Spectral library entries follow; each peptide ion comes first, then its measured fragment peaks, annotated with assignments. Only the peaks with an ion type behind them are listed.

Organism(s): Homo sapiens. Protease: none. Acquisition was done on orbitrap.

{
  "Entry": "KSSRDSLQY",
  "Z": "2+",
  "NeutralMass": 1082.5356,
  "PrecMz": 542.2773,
  "peaks": [[955.451, 30, "y8"], [938.420, 12, "y8-NH3"], [902.472, 21, "b8"], [885.447, 7, "b8-NH3"], [868.427, 9, "y7"], [774.404, 56, "b7"], [757.386, 14, "b7-NH3"], [746.417, 25, "a7"], [661.332, 8, "b6"], [643.319, 5, "b6-H2O"], [574.299, 7, "b5"], [533.762, 28, "p-NH3²⁺"], [533.280, 16, "p-H2O²⁺"], [451.740, 35, "b8²⁺"], [443.227, 35, "b8-NH3²⁺"], [442.734, 10, "b8-H2O²⁺"], [387.710, 23, "b7²⁺"], [378.710, 20, "b7-H2O²⁺"], [331.171, 6, "b6²⁺"], [310.142, 7, "y2"], [293.114, 26, "y2-NH3"], [292.130, 24, "y2-H2O"], [182.082, 40, "y1"], [136.076, 46, "Imm-Y"], [101.072, 22, "Imm-Q"], [86.097, 41, "Imm-L/I"], [84.082, 100, "Imm-K-NH3"], [84.045, 22, "Imm-Q-NH3"]]
}
Estimated confidence: 99%

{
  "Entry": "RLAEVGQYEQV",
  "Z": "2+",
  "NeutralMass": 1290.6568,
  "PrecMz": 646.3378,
  "peaks": [[1174.597, 9, "b10"], [1146.588, 4, "a10"], [1046.529, 60, "b9"], [1029.501, 3, "b9-NH3"], [1018.534, 28, "a9"], [917.485, 40, "b8"], [900.452, 4, "b8-NH3"], [889.490, 33, "a8"], [754.422, 100, "b7"], [737.396, 2, "b7-NH3"], [736.408, 2, "b7-H2O"], [726.429, 16, "a7"], [626.364, 12, "b6"], [569.343, 30, "b5"], [541.346, 6, "a5"], [470.273, 24, "b4"], [459.247, 6, "b8²⁺"], [450.240, 2, "b8-H2O²⁺"], [442.279, 3, "a4"], [421.173, 7, "QYE internal"], [403.161, 2, "QYE-H2O internal"], [377.715, 4, "b7²⁺"], [358.162, 6, "y3-NH3"], [357.178, 3, "y3-H2O"], [349.150, 2, "GQY internal"], [341.230, 5, "b3"], [313.686, 3, "b6²⁺"], [293.114, 17, "YE internal"], [275.102, 2, "YE-H2O internal"], [270.192, 2, "b2"], [265.120, 7, "YE-CO internal"], [258.109, 5, "EQ internal"], [246.146, 14, "y2"], [240.098, 18, "EQ-H2O internal"], [229.119, 28, "y2-NH3"], [228.135, 34, "y2-H2O"], [186.088, 8, "GQ internal"], [136.076, 45, "Imm-Y"], [118.087, 4, "y1"], [102.056, 10, "Imm-E"]]
}
Estimated confidence: 99%

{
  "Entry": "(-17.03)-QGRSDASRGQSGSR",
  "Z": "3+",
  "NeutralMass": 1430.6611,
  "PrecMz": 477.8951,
  "peaks": [[887.438, 22, "y9-H2O"], [629.285, 28, "b13²⁺"], [598.261, 18, "b6"], [591.286, 23, "y6"], [585.771, 14, "b12²⁺"], [557.259, 9, "b11²⁺"], [554.262, 52, "y11²⁺"], [545.259, 20, "y11-H2O²⁺"], [527.221, 65, "b5"], [510.746, 16, "y10²⁺"], [453.232, 100, "y9²⁺"], [421.199, 14, "b8²⁺"], [417.717, 15, "y8²⁺"], [406.204, 23, "y4"], [319.174, 13, "y3"], [308.136, 14, "b3-NH3"], [175.119, 25, "y1"], [158.092, 12, "y1-NH3"], [112.087, 16, "Imm-R-NH3"]]
}
Estimated confidence: 99%

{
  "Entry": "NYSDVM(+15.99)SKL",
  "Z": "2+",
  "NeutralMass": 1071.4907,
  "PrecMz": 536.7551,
  "peaks": [[795.394, 37, "y7"], [731.395, 24, "y7-CH4SO"], [708.362, 14, "y6"], [644.361, 5, "y6-CH4SO"], [593.334, 15, "y5"], [529.336, 5, "y5-CH4SO"], [494.265, 16, "y4"], [449.171, 10, "SDVM(+15.99) internal"], [430.266, 5, "y4-CH4SO"], [363.170, 6, "M(+15.99)SK internal"], [362.137, 5, "DVM(+15.99) internal"], [347.230, 13, "y3"], [345.160, 5, "M(+15.99)SK-H2O internal"], [302.137, 10, "SDV internal"], [278.114, 15, "b2"], [261.088, 12, "b2-NH3"], [260.197, 10, "y2"], [251.103, 4, "YS internal"], [250.119, 100, "a2"], [235.075, 6, "M(+15.99)S internal"], [233.093, 23, "YS-H2O internal"], [223.107, 4, "YS-CO internal"], [216.135, 17, "SK internal"], [136.076, 73, "Imm-Y"], [132.102, 7, "y1"], [104.053, 4, "Imm-M"], [88.040, 24, "Imm-D"], [86.097, 39, "Imm-L/I"], [84.082, 23, "Imm-K-NH3"]]
}
Estimated confidence: 99%

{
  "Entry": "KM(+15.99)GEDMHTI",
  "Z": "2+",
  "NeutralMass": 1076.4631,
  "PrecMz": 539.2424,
  "peaks": [[802.340, 6, "y7"], [784.327, 6, "y7-H2O"], [708.270, 16, "b6"], [577.227, 6, "b5"], [530.231, 5, "p-H2O²⁺"], [483.235, 5, "y4-H2O"], [473.692, 6, "b8²⁺"], [423.168, 10, "b7²⁺"], [370.209, 5, "y3"], [352.197, 5, "y3-H2O"], [233.151, 9, "y2"], [212.140, 10, "b2-CH4SO"], [110.072, 54, "Imm-H"], [102.056, 5, "Imm-E"], [101.108, 6, "a1"], [86.097, 12, "Imm-L/I"], [84.081, 100, "Imm-K-NH3"], [84.045, 16, "Imm-E-H2O"]]
}
Estimated confidence: 99%